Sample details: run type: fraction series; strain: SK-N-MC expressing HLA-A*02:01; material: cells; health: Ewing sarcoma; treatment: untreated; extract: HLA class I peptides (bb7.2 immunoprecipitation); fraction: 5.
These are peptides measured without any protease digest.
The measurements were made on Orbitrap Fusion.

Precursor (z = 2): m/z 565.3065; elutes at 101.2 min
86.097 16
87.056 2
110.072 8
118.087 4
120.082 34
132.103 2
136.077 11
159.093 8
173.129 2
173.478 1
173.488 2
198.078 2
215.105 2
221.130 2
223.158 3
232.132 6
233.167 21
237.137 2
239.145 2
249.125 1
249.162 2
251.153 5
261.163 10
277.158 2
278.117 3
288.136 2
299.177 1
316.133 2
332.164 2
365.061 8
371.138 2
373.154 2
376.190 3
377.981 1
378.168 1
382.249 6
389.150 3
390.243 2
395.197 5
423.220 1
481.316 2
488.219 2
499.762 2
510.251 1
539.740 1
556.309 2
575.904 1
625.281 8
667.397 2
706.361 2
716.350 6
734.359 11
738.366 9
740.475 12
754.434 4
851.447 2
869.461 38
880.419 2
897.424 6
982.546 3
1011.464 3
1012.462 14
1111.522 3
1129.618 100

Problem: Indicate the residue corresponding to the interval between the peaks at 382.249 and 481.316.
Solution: The peaks are 99.067 apart, matching valine (V) with residue mass 99.068.

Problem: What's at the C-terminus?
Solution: L/I, leucine or isoleucine.

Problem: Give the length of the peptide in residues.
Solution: 9 residues long.

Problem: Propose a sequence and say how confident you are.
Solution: FLDSWVHII
Confidence: confident, 99%

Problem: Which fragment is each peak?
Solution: 132.103 y1; 382.249 y3; 481.316 y4; 667.397 y5; 754.434 y6; 869.461 y7; 982.546 y8; 261.163 b2; 376.190 b3; 499.762 b8++; 851.447 y7-H2O; 233.167 a2; 556.309 precursor-H2O++; 1129.618 precursor; 371.138 internal DSW-H2O; 389.150 internal DSW; 423.220 internal WVH; 488.219 internal DSWV; 510.251 internal SWVH; 86.097 immonium L/I; 110.072 immonium H; 120.082 immonium F; 159.093 immonium W
Looks chimeric with: FTWEGLYNV, 2+, precursor 564.77. Ions: 118.087 y1; 232.132 y2; 249.125 b2; 395.197 y3; 734.359 b6; 897.424 b7; 1011.464 b8